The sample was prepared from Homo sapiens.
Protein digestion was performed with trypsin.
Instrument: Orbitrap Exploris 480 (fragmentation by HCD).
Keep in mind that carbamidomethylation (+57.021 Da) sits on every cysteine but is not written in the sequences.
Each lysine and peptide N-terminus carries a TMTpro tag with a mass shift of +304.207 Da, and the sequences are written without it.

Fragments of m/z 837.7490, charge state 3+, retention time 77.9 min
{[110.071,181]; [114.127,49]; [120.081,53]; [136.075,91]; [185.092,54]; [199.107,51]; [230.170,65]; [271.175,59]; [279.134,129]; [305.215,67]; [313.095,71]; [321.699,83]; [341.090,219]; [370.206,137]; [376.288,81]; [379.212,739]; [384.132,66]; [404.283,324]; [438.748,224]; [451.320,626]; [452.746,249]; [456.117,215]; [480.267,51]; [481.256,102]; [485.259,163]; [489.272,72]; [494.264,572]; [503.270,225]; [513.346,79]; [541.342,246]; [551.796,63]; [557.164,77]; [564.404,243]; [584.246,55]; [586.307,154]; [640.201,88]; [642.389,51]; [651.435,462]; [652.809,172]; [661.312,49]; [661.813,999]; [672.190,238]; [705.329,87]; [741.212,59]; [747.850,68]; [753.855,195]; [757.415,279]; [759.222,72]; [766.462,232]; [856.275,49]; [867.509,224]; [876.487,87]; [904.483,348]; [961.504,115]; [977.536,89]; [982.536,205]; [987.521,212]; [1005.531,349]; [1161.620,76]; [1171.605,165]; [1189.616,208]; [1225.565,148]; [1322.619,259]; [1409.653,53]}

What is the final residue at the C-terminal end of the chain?
Residue: lysine (K).

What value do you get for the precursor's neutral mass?
Computed: 2510.225 Da. Method: (m/z − 1.00728) × 3.

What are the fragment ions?
661.813	y8 2+
379.212	b4 2+
451.320	y1
494.264	b6-H2O 2+
651.435	y3
1005.531	b6
904.483	b5
404.283	b1
757.415	b4
1322.619	y8
452.746	b5 2+
541.342	b2
564.404	y2
672.190	int(PY(ph)DTD)
766.462	y4
503.270	b6 2+
867.509	y5
341.090	int(PY(ph))
456.117	int(PY(ph)D)
987.521	b6-H2O
1189.616	b8
982.536	y6
753.855	y10 2+
110.071	immonium H
652.809	y8-H2O 2+
1171.605	b8-H2O
586.307	b8-H2O 2+
1225.565	y7
370.206	b4-H2O 2+
136.075	immonium Y
977.536	a6
640.201	int(PSPY(ph)D)
705.329	y9 2+
876.487	a5
321.699	b3 2+
376.288	a1
513.346	a2
557.164	int(PY(ph)DT)
1161.620	a8
759.222	int(PY(ph)DTDS)
313.095	int(PY(ph)-CO)
305.215	cleaved tag
551.796	b7 2+
271.175	b2 2+
185.092	int(PS)
1409.653	y9
120.081	immonium F
642.389	b3
199.107	int(TP)

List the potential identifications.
{"VHTDFTPSPY(ph)DTDSLK": "99%"}